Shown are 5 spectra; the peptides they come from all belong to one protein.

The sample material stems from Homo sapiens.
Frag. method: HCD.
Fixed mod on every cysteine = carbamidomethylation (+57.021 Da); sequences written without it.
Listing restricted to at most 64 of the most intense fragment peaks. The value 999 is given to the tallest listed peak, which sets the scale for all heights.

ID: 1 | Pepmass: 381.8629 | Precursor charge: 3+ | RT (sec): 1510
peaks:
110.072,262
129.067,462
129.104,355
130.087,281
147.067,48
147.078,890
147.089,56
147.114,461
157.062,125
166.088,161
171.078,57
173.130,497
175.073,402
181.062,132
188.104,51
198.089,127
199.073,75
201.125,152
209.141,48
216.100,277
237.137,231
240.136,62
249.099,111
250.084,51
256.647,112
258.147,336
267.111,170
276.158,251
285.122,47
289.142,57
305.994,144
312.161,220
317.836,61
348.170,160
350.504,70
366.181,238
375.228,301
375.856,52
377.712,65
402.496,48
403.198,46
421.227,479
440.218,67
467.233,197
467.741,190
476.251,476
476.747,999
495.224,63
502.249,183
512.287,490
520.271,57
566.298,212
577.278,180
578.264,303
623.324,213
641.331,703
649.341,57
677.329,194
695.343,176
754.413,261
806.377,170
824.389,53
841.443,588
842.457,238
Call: SSQSLEHVEK
Assignment confidence: 0.99
Annotated peaks: 110.072 [immonium H] | 129.104 [y1-H2O] | 130.087 [y1-NH3] | 147.078 [a2] | 147.114 [y1] | 157.062 [b2-H2O] | 173.130 [internal-SL-CO] | 175.073 [b2] | 188.104 [internal-SQ-CO] | 198.089 [internal-SQ-H2O] | 201.125 [internal-SL] | 209.141 [internal-HV-CO] | 216.100 [internal-SQ] | 237.137 [internal-HV] | 249.099 [internal-EH-H2O] | 256.647 [y4^2+] | 258.147 [y2-H2O] | 267.111 [internal-EH] | 276.158 [y2] | 285.122 [b3-H2O] | 312.161 [y5-H2O^2+] | 348.170 [internal-EHV-H2O] | 366.181 [internal-EHV] | 375.228 [y3] | 375.856 [p-H2O^3+] | 377.712 [y6^2+] | 421.227 [y7^2+] | 476.251 [y8-H2O^2+] | 476.747 [y8-NH3^2+] | 495.224 [internal-EHVE] | 512.287 [y4] | 623.324 [y5-H2O] | 641.331 [y5] | 754.413 [y6] | 841.443 [y7]

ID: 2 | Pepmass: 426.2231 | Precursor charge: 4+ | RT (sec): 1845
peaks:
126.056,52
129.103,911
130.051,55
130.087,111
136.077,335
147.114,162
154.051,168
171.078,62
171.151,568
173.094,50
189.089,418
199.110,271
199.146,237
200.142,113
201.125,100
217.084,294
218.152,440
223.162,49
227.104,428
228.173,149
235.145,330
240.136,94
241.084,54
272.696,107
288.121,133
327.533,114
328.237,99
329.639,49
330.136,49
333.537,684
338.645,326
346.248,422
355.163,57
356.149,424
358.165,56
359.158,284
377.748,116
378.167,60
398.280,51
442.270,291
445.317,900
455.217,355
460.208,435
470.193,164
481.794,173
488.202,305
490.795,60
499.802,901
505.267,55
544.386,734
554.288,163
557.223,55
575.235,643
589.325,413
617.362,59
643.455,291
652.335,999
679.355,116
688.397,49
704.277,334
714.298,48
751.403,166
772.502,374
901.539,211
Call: SEKDDEPEEVVVKAK
Assignment confidence: 0.99
Annotated peaks: 129.103 [y1-H2O] | 130.087 [y1-NH3] | 147.114 [y1] | 171.151 [internal-VV-CO] | 173.094 [b3^2+] | 189.089 [a2] | 199.110 [internal-EP-CO] | 199.146 [internal-VV] | 200.142 [y2-H2O] | 201.125 [y2-NH3] | 217.084 [b2] | 218.152 [y2] | 223.162 [y4^2+] | 227.104 [internal-EP] | 228.173 [internal-VK] | 272.696 [y5^2+] | 288.121 [b5^2+] | 328.237 [y3-H2O] | 333.537 [y9^3+] | 346.248 [y3] | 356.149 [internal-EPE] | 358.165 [internal-EEV] | 359.158 [internal-KDD] | 377.748 [y7-H2O^2+] | 398.280 [internal-VVKA] | 442.270 [y8-H2O^2+] | 445.317 [y4] | 455.217 [internal-PEEV] | 460.208 [b4] | 488.202 [internal-EKDD] | 490.795 [y9-H2O^2+] | 499.802 [y9^2+] | 544.386 [y5] | 554.288 [internal-PEEVV] | 557.223 [b5-H2O] | 575.235 [b5] | 643.455 [y6] | 679.355 [y12^2+] | 704.277 [b6] | 772.502 [y7] | 901.539 [y8]

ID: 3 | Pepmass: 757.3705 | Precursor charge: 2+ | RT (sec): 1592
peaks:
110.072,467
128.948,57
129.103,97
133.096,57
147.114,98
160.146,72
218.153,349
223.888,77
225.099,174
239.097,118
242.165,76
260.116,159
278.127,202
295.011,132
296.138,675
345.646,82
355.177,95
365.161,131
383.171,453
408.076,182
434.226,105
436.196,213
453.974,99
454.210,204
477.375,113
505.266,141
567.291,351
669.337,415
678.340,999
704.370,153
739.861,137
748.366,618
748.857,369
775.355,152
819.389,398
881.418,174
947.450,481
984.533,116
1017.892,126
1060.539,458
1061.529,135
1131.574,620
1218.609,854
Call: ASHSALQDAQASEAK
Assignment confidence: 0.99
Annotated peaks: 110.072 [immonium H] | 129.103 [y1-H2O] | 147.114 [y1] | 218.153 [y2] | 225.099 [internal-SH] | 278.127 [b3-H2O] | 296.138 [b3] | 355.177 [a4] | 365.161 [b4-H2O] | 383.171 [b4] | 434.226 [y4] | 436.196 [b5-H2O] | 454.210 [b5] | 505.266 [y5] | 567.291 [b6] | 669.337 [y13-H2O^2+] | 678.340 [y13^2+] | 704.370 [y7] | 748.366 [p-H2O^2+] | 748.857 [p-NH3^2+] | 819.389 [y8] | 881.418 [b9] | 947.450 [y9] | 1060.539 [y10] | 1131.574 [y11] | 1218.609 [y12]

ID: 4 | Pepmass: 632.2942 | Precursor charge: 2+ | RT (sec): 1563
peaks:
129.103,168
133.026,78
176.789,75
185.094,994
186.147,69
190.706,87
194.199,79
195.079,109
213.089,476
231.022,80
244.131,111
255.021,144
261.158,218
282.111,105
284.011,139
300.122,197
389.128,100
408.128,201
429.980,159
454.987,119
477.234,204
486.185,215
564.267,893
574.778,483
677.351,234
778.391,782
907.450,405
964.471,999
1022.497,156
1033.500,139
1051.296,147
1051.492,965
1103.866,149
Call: DPSGETLSSENK
Assignment confidence: 0.99
Annotated peaks: 129.103 [y1-H2O] | 185.094 [a2] | 195.079 [b2-H2O] | 213.089 [b2] | 244.131 [y2-NH3] | 261.158 [y2] | 282.111 [b3-H2O] | 300.122 [b3] | 477.234 [y4] | 486.185 [b5] | 564.267 [y5] | 574.778 [y11^2+] | 677.351 [y6] | 778.391 [y7] | 907.450 [y8] | 964.471 [y9] | 1033.500 [y10-H2O] | 1051.492 [y10]

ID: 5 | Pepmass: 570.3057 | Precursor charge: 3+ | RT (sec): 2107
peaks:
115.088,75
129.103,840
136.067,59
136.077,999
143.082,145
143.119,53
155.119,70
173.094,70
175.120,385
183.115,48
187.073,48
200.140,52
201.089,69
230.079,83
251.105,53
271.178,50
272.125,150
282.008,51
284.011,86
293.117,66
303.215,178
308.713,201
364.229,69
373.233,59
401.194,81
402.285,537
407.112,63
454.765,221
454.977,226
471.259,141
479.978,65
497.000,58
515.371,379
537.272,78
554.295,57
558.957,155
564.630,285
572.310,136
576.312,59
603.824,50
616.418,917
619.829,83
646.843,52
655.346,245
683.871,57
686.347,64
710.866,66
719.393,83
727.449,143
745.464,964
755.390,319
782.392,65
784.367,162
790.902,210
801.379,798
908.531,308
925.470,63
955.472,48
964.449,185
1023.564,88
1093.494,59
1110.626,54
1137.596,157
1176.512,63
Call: KAAEATNDYETLVKR
Assignment confidence: 0.99
Annotated peaks: 115.088 [internal-AA-CO] | 136.077 [immonium Y] | 143.082 [internal-AA] | 173.094 [internal-AT] | 175.120 [y1] | 183.115 [b2-NH3] | 200.140 [b2] | 201.089 [internal-AE] | 230.079 [internal-ND] | 271.178 [b3] | 272.125 [internal-AAE] | 293.117 [internal-YE] | 303.215 [y2] | 308.713 [y5^2+] | 364.229 [y6-H2O^2+] | 373.233 [y6^2+] | 401.194 [b8^2+] | 402.285 [y3] | 454.765 [y7^2+] | 471.259 [b5] | 515.371 [y4] | 554.295 [b6-H2O] | 564.630 [p-NH3^3+] | 572.310 [b6] | 616.418 [y5] | 619.829 [y10^2+] | 655.346 [y11^2+] | 686.347 [b7] | 710.866 [y12-H2O^2+] | 727.449 [y6-H2O] | 745.464 [y6] | 755.390 [y13^2+] | 782.392 [y14-NH3^2+] | 790.902 [y14^2+] | 801.379 [b8] | 908.531 [y7] | 964.449 [b9] | 1023.564 [y8] | 1093.494 [b10] | 1137.596 [y9] | 1176.512 [b11-H2O]

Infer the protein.
DNA excision repair protein ERCC-6-like (ERCC6L, Q2NKX8).

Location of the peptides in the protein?
ASHSALQDAQASEAK (923-937), SSQSLEHVEK (968-977), SEKDDEPEEVVVKAK (1004-1018), DPSGETLSSENK (1145-1156), KAAEATNDYETLVKR (1192-1206).

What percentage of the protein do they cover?
Together they cover 67 out of 1250 residues (5%).